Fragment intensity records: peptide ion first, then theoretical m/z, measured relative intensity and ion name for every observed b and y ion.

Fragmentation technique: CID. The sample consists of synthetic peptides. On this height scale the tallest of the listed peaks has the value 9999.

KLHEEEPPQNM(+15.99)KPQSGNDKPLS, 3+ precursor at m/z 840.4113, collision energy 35
• 316.187;1515 (y3)
• 379.245;454 (b3)
• 444.282;1061 (y4)
• 480.743;303 (b8 2+)
• 508.288;606 (b4)
• 521.762;303 (y10 2+)
• 544.772;303 (b9 2+)
• 585.809;303 (y11 2+)
• 601.794;606 (b10 2+)
• 637.330;1212 (b5)
• 659.327;152 (y12 2+)
• 675.311;1212 (b11 2+)
• 716.348;454 (y13 2+)
• 730.373;1212 (y7)
• 739.359;2727 (b12 2+)
• 766.373;7421 (b6)
• 780.378;303 (y14 2+)
• 787.885;909 (b13 2+)
• 817.405;757 (y8)
• 828.904;909 (y15 2+)
• 851.914;152 (b14 2+)
• 863.426;606 (b7)
• 877.431;9999 (y16 2+)
• 895.431;454 (b15 2+)
• 923.941;454 (b16 2+)
• 941.952;454 (y17 2+)
• 960.479;152 (b8)
• 980.963;757 (b17 2+)
• 1006.473;3181 (y18 2+)
• 1038.476;5302 (b18 2+)
• 1042.516;5605 (y10)
• 1070.994;4243 (y19 2+)
• 1088.537;1061 (b9)
• 1102.524;8940 (b19 2+)
• 1139.524;1817 (y20 2+)
• 1151.050;152 (b20 2+)
• 1170.611;454 (y11)
• 1196.066;454 (y21 2+)
• 1202.580;606 (b10)
• 1349.615;303 (b11)
• 1477.710;303 (b12)

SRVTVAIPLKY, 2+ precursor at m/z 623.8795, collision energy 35
• 310.176;1100 (y2)
• 412.753;400 (b8 2+)
• 452.779;100 (y8 2+)
• 502.313;200 (y9 2+)
• 520.313;3300 (y4)
• 533.343;200 (b10 2+)
• 543.325;300 (b5)
• 614.362;900 (b6)
• 633.397;200 (y5)
• 704.434;100 (y6)
• 727.446;9999 (b7)
• 824.499;100 (b8)
• 937.583;4199 (b9)
• 1065.678;200 (b10)

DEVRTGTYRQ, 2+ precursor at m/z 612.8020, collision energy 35
• 245.077;600 (b2)
• 303.178;300 (y2)
• 344.145;400 (b3)
• 380.185;100 (b7 2+)
• 441.233;300 (y7 2+)
• 461.717;200 (b8 2+)
• 466.241;400 (y3)
• 490.767;8900 (y8 2+)
• 500.246;800 (b4)
• 539.767;6401 (b9 2+)
• 555.289;9999 (y9 2+)
• 567.289;1000 (y4)
• 624.310;500 (y5)
• 658.315;200 (b6)
• 725.358;1100 (y6)
• 759.363;300 (b7)
• 881.459;300 (y7)
• 922.427;400 (b8)
• 980.527;900 (y8)
• 1078.528;900 (b9)

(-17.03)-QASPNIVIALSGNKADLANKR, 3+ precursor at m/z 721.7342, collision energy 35
• 481.204;500 (b5)
• 543.804;200 (y10 2+)
• 587.320;500 (y11 2+)
• 594.288;2099 (b6)
• 601.378;200 (y5)
• 643.862;700 (y12 2+)
• 679.381;1600 (y13 2+)
• 693.357;600 (b7)
• 735.923;2199 (y14 2+)
• 785.457;9999 (y15 2+)
• 787.442;300 (y7)
• 806.441;200 (b8)
• 841.999;1300 (y16 2+)
• 877.478;200 (b9)
• 899.021;600 (y17 2+)
• 947.547;900 (y18 2+)
• 990.562;100 (b10)

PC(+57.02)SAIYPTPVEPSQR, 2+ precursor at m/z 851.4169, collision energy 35
• 258.091;400 (b2)
• 345.123;300 (b3)
• 416.160;1100 (b4)
• 487.262;1800 (y4)
• 529.244;1600 (b5)
• 616.305;800 (y5)
• 643.841;300 (y11 2+)
• 692.307;3701 (b6)
• 722.875;200 (y13 2+)
• 789.360;200 (b7)
• 812.426;1899 (y7)
• 890.408;700 (b8)
• 913.474;400 (y8)
• 1010.527;9999 (y9)
• 1086.529;600 (b10)
• 1173.590;5600 (y10)
• 1215.571;1300 (b11)
• 1286.674;1100 (y11)
• 1357.711;200 (y12)
• 1444.743;600 (y13)
• 1527.715;100 (b14)

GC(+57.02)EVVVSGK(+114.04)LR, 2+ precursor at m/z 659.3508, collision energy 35
• 218.059;900 (b2)
• 288.203;1100 (y2)
• 347.102;1400 (b3)
• 387.235;400 (y6 2+)
• 436.769;200 (y7 2+)
• 446.170;2300 (b4)
• 486.303;500 (y8 2+)
• 515.753;500 (b9 2+)
• 530.341;1600 (y3)
• 545.239;5600 (b5)
• 550.825;1200 (y9 2+)
• 572.295;1100 (b10 2+)
• 587.362;6601 (y4)
• 630.840;1899 (y10 2+)
• 644.307;4899 (b6)
• 674.394;9301 (y5)
• 731.339;2199 (b7)
• 773.463;9999 (y6)
• 788.361;700 (b8)
• 872.531;5600 (y7)
• 971.600;2300 (y8)
• 1030.499;1000 (b9)
• 1100.642;600 (y9)
• 1143.583;1899 (b10)

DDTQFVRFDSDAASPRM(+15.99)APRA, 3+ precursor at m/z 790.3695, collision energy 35
• 522.274;9999 (y10 2+)
• 623.304;3332 (y12 2+)
• 1124.501;1999 (b9)
• 1326.560;5331 (b11)

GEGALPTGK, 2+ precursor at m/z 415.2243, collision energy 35
• 147.113;6201 (y1)
• 187.071;2600 (b2)
• 201.621;1700 (y4 2+)
• 204.134;400 (y2)
• 244.093;1500 (b3)
• 258.163;800 (y5 2+)
• 293.682;500 (y6 2+)
• 305.182;500 (y3)
• 315.130;4599 (b4)
• 322.192;9999 (y7 2+)
• 386.714;1000 (y8 2+)
• 402.235;800 (y4)
• 428.214;400 (b5)
• 515.319;2900 (y5)
• 525.267;300 (b6)
• 586.356;1200 (y6)
• 626.314;2199 (b7)
• 643.377;7201 (y7)
• 683.336;9198 (b8)

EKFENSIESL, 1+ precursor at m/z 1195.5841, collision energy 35
• 405.213;1000 (b3)
• 461.261;200 (y4)
• 534.256;1200 (b4)
• 648.299;1700 (b5)
• 662.336;700 (y6)
• 735.331;1300 (b6)
• 791.378;900 (y7)
• 848.415;5800 (b7)
• 938.447;2099 (y8)
• 977.457;9999 (b8)
• 1064.490;9599 (b9)
• 1066.542;2199 (y9)

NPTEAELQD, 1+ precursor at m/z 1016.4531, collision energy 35
• 442.193;700 (b4)
• 513.230;1100 (b5)
• 575.267;500 (y5)
• 642.273;5497 (b6)
• 704.310;400 (y6)
• 755.357;9799 (b7)
• 805.357;800 (y7)
• 883.416;9999 (b8)
• 902.410;2199 (y8)

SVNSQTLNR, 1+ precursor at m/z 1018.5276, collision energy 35
• 289.162;227 (y2)
• 301.151;1590 (b3)
• 388.183;2386 (b4)
• 402.246;3977 (y3)
• 503.294;4431 (y4)
• 516.241;2614 (b5)
• 617.289;5908 (b6)
• 631.352;7045 (y5)
• 718.384;9999 (y6)
• 730.373;2159 (b7)
• 832.427;4885 (y7)
• 844.416;1817 (b8)
• 931.496;1932 (y8)